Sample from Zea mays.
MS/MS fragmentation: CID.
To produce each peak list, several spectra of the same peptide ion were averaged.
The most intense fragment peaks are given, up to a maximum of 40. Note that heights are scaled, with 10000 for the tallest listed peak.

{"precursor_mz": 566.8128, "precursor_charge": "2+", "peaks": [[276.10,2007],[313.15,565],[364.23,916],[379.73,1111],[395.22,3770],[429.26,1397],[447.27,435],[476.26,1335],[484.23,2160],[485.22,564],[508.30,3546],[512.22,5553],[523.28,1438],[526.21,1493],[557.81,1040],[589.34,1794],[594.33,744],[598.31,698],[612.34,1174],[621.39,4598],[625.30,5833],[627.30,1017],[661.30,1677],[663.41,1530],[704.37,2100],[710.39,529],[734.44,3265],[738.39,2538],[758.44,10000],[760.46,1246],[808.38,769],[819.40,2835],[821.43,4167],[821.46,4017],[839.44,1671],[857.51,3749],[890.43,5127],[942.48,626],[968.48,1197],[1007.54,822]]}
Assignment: SGMVHIITFK [0.99]
Mods: none
Formula: C52H85N13O13S
Matched intensity: 62%
Residues whose order the peaks leave open: G2-M3, F9-K10
Peaks accounted for: 758.44 (y6), 625.30 (b6), 512.22 (b5), 621.39 (y5), 821.43 (b8-H2O), 395.22 (y3), 857.51 (y7), 508.30 (y4), 738.39 (b7), 484.23 (a5), 276.10 (b3), 839.44 (b8), 523.28 (y9^2), 429.26 (y7^2), 968.48 (b9-H2O), 379.73 (y6^2), 364.23 (internal HII), 710.39 (a7)